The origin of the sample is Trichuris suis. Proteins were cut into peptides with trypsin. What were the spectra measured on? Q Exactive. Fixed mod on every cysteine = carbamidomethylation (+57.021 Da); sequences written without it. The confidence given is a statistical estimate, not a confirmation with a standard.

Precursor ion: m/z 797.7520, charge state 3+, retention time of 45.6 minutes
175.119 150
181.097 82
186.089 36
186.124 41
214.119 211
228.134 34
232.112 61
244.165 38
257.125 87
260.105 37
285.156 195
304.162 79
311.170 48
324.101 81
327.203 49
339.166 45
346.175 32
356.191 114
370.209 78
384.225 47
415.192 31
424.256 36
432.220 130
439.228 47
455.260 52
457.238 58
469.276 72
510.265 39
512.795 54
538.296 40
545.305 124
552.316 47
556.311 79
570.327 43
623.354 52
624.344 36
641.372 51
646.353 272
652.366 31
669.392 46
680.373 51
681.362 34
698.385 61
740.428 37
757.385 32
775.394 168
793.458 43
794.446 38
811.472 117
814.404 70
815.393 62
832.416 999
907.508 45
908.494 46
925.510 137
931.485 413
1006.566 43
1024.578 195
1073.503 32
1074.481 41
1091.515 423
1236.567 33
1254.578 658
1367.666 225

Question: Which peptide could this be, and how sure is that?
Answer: VNAALTAGLNVIYCVGETLQER
How sure: 99%

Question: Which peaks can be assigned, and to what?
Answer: 175.119 (y1), 304.162 (y2), 432.220 (y3), 545.305 (y4), 646.353 (y5), 775.394 (y6), 832.416 (y7), 931.485 (y8), 1091.515 (y9), 1254.578 (y10), 1367.666 (y11), 214.119 (b2), 285.156 (b3), 356.191 (b4), 469.276 (b5), 570.327 (b6), 698.385 (b8), 811.472 (b9), 925.510 (b10), 1024.578 (b11), 415.192 (y3-NH3), 757.385 (y6-H2O), 814.404 (y7-H2O), 815.393 (y7-NH3), 457.238 (y8-H2O++), 1073.503 (y9-H2O), 1074.481 (y9-NH3), 1236.567 (y10-H2O), 339.166 (b4-NH3), 552.316 (b6-H2O), 623.354 (b7-H2O), 680.373 (b8-H2O), 681.362 (b8-NH3), 793.458 (b9-H2O), 794.446 (b9-NH3), 907.508 (b10-H2O), 1006.566 (b11-H2O), 186.124 (a2), 186.089 (int. NA), 228.134 (int. LN), 232.112 (int. CV-CO), 257.125 (int. NAA), 260.105 (int. CV), 324.101 (int. YC), 327.203 (int. LNV), 370.209 (int. NAAL), 384.225 (int. GLNV)

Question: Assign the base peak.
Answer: It is y7 at m/z 832.416: the last 7 residues (GETLQER), charge 1+.

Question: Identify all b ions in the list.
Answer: b2, b3, b4, b5, b6, b8, b9, b10 and b11.

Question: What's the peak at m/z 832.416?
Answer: The signal at m/z 832.416 is annotated y7: the last 7 residues (GETLQER), charge 1+.